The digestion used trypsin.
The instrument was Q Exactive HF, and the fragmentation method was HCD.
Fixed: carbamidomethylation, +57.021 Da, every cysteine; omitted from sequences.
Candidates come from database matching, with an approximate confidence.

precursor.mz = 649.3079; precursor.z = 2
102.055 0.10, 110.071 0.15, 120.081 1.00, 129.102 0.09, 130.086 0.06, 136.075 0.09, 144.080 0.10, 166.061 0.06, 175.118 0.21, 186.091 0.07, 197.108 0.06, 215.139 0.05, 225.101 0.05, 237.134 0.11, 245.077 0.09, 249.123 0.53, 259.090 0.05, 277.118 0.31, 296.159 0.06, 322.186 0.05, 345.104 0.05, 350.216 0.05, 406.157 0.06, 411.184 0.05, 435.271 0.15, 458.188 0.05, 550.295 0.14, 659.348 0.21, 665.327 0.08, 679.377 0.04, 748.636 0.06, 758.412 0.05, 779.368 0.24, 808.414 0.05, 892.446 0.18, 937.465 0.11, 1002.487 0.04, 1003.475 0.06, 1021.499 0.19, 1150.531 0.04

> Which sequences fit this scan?
FEELNDDLFR (99%)

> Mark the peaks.
y1 175.118; y2 322.186; y3 435.271; y4 550.295; y5 665.327; y6 779.368; y7 892.446; y8 1021.499; y9 1150.531; b2 277.118; b3 406.157; y8-H2O 1003.475; a2 249.123; internal-EE 259.090; internal-NDD 345.104; internal-LNDD 458.188; immonium E 102.055; immonium F 120.081